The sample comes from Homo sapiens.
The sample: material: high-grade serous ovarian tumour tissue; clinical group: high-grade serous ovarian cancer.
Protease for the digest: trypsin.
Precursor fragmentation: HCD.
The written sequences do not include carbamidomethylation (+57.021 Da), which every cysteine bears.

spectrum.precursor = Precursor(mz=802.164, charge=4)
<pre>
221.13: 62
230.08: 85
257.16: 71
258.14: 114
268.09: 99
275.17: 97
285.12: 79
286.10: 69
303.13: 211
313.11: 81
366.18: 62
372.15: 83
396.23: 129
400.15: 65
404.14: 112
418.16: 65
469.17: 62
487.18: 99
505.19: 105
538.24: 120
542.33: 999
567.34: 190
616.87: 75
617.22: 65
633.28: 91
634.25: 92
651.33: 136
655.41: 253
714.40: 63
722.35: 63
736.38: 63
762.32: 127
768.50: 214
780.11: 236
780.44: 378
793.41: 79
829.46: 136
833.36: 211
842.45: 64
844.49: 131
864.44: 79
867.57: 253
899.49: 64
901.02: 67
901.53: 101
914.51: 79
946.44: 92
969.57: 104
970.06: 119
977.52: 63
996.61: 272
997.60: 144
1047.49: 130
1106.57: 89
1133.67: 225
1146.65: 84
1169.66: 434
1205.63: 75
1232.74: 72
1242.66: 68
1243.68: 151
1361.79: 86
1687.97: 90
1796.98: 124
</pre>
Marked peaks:
275.17  y2 +QK
542.33  y5 +PGL
655.41  y6 +L
768.50  y7 +L
867.57  y8 +V
996.61  y9 +E
1133.67  y10 +H
567.34  y10++
1232.74  y11 +V
616.87  y11++
1361.79  y12 +E
1687.97  y16
844.49  y16++
969.57  y18++ +HI
1169.66  y22++
780.11  y22+++
303.13  b3 +SQS
257.16  y2-H2O
258.14  y2-NH3
285.12  b3-H2O
286.10  b3-NH3
372.15  b4-H2O
487.18  b5-NH3
230.08  ND internal
366.18  EVH internal
396.23  PGLQ internal
404.14  SSND internal
418.16  SNDT internal
538.24  PTAMH internal
651.33  PTAMHI internal
780.44  y22+++ 13C
Proposed peptide: SQSSNDTFPTAMHIAAAIEVHEVLLPGLQK selected as M+1 (fairly high)
PTMs: none | Chemical formula: C141H226N38O45S | Bonds covered: 13 of 29 | Residues whose order the peaks leave open: S1-S3, S4-F8, P9-M12, H13-I14, A15-I18, P26-L28, Q29-K30
Further peaks fit a co-eluting peptide: MRDVVLSIVNDLTIAESNCPR (3+), giving y5 633.28, b6 714.40, y6 762.32, y7 833.36, b8 914.51, y8 946.44, y9 1047.49, b11 1242.66